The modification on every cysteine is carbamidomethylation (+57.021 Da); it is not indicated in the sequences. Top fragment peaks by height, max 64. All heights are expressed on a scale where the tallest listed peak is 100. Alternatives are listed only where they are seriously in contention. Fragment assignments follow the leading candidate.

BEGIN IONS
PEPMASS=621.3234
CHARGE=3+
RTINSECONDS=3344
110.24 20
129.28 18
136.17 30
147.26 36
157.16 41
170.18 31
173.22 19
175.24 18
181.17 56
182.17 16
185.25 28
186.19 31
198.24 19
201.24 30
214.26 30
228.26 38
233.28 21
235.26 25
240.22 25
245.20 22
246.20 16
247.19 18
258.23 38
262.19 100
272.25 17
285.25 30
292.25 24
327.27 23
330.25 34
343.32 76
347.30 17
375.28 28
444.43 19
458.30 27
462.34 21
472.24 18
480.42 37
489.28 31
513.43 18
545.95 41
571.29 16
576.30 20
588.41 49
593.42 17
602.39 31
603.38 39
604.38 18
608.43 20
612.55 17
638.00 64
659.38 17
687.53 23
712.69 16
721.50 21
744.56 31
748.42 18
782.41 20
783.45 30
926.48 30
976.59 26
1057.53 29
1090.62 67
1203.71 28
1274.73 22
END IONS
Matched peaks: 147.26 y1 +K, 343.32 y3 +PV, 480.42 y4 +H, 608.43 y5 +Q, 721.50 y6 +L, 976.59 y9 +N(-17.03)GT, 1090.62 y10 +N, 545.95 y10++, 1203.71 y11 +L, 602.39 y11++, 1274.73 y12 +A, 638.00 y12++, 687.53 y13++ +V, 744.56 y14++ +N, 262.19 b2 +NM(+15.99), 375.28 b3 +I, 489.28 b4 +N, 588.41 b5 +V, 659.38 b6 +A, 129.28 y1-H2O, 228.26 y2-H2O, 462.34 y4-H2O, 593.42 y11-H2O++, 472.24 b4-NH3, 347.30 a3, 245.20 b2-NH3 or b4++, 571.29 b11++ or b5-NH3, 110.24 imm. H
Call: NM(+15.99)INVALNN(-17.03)GTLQHPVK (0.50); else NM(+15.99)INVALN(-17.03)NGTLQHPVK (0.20)

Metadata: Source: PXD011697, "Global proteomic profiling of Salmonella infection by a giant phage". The sample originates from Salmonella phage SPN3US. Sample conditions: material: cells; medium: M9CA medium with glucose. Protein digestion was performed with trypsin. Instrument: Orbitrap Fusion Lumos. Fragments were measured at unit resolution, so match them within 0.5 m/z.